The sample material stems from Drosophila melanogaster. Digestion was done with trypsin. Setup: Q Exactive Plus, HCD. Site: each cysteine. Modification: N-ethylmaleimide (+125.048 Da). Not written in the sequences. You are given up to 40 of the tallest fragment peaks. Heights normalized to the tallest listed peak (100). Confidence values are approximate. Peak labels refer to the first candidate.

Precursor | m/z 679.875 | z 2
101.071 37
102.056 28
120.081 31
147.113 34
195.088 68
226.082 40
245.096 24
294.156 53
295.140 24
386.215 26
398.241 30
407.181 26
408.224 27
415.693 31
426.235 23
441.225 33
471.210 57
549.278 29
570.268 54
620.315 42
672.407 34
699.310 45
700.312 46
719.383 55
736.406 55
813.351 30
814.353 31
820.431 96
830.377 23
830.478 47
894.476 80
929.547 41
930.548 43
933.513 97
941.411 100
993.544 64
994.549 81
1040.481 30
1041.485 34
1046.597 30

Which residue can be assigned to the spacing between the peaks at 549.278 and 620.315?
Observed 71.037, residue mass 71.037, matched to alanine (A).

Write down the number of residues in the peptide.
13 residues long.

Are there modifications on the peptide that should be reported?
None to report.

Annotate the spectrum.
933.513 is y8; 820.431 is y7; 719.383 is y6; 620.315 is y5; 1046.597 is y9; 398.241 is a5; 549.278 is y4; 408.224 is b5-H2O; 386.215 is y3; 295.140 is b4-H2O; 426.235 is b5

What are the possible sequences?
- GPSALLTVAYPNR (0.99)
Probably mixed in: GHVFEENQVVGTPM(ox)FVVK/3 at m/z 678.34, with 147.113 is y1; 195.088 is b2; 294.156 is b3; 441.225 is b4; 570.268 is b5; 699.310 is b6; 736.406 is y6; 813.351 is b7; 894.476 is y8; 941.411 is b8; 993.544 is y9; 1040.481 is b9